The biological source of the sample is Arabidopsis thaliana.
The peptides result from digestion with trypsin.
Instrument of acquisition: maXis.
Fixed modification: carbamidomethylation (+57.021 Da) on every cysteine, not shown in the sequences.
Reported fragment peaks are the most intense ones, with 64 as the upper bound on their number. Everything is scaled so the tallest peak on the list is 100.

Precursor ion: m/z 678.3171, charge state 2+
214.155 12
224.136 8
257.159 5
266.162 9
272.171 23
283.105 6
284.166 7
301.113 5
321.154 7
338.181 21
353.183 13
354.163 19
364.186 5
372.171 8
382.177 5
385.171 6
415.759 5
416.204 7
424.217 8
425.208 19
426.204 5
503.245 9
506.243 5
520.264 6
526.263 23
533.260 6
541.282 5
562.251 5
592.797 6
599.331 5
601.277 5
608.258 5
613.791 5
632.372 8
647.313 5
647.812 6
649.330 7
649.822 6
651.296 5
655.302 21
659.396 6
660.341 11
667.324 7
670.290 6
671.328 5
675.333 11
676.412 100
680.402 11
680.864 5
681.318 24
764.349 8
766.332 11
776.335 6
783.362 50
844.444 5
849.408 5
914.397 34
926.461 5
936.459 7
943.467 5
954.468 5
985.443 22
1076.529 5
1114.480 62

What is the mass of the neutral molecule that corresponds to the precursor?
Multiplying (m/z − 1.00728) by 2 gives a neutral mass of 1354.620 Da.

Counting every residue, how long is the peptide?
Residue count: 11.

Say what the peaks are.
1114.480 -> y9 | 783.362 -> y6 | 914.397 -> y7 | 526.263 -> y4 | 985.443 -> y8 | 655.302 -> y5 | 338.181 -> y2 | 354.163 -> b3-NH3 | 425.208 -> y3 | 353.183 -> b3-H2O | 214.155 -> a2 | 766.332 -> y6-NH3 | 424.217 -> b4-H2O | 224.136 -> b2-H2O | 321.154 -> y2-NH3

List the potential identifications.
* QIEAMQETSYR: 0.99

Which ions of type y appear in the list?
y2, y3, y4, y5, y6, y7, y8 and y9.

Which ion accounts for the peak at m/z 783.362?
The m/z 783.362 peak is y6, meaning the last 6 residues (QETSYR), charge 1+.